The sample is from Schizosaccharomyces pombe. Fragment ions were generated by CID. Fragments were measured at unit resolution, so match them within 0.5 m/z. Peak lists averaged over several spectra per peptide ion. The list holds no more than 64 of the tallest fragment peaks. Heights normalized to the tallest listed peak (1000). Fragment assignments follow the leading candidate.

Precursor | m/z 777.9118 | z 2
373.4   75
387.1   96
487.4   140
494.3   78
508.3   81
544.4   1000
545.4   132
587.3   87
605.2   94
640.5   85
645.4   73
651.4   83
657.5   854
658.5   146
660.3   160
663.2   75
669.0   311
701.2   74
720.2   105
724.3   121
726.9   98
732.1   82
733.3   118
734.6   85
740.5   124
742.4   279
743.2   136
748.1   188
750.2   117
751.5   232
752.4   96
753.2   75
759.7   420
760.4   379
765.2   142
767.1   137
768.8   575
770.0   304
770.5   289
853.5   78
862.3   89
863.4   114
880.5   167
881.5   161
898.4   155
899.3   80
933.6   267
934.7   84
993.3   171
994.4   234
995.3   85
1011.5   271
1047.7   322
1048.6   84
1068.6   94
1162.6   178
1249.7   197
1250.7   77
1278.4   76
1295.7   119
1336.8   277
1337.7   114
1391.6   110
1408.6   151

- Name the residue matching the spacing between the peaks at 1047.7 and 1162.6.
  Peak-to-peak difference 114.9; matches aspartate (D), residue mass 115.0.

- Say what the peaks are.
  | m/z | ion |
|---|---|
| 373.4 | y3+ +LLK |
| 487.4 | y4+ +N |
| 544.4 | y5+ +G |
| 657.5 | y6+ +I |
| 770.5 | y7+ +I |
| 933.6 | y8+ +Y |
| 1047.7 | y9+ +N |
| 1162.6 | y10+ +D |
| 1249.7 | y11+ +S |
| 1336.8 | y12+ +S |
| 669.0 | y12++ |
| 508.3 | b5+ |
| 898.4 | b8+ +NYI |
| 1011.5 | b9+ +I |
| 1068.6 | b10+ +G |
| 1295.7 | b12+ +NL |
| 1408.6 | b13+ +L |
| 605.2 | b6-NH3+ |
| 880.5 | b8-H2O+ |
| 994.4 | b9-NH3+ |
| 768.8 | parent-H2O++ |
| 545.4 | y5+ iso1 |
| 658.5 | y6+ iso1 |
| 899.3 | b8+ iso1 |
| 934.7 | y8+ iso1 |
| 995.3 | b9-NH3+ iso1 |
| 1048.6 | y9+ iso1 |
| 1250.7 | y11+ iso1 |
| 1337.7 | y12+ iso1 |

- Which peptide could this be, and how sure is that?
  1) FASSDNYIIGNLLK, probability 99%

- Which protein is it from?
  U3 small nucleolar RNA-associated protein 20 (utp20, O60055), residues 751 to 764.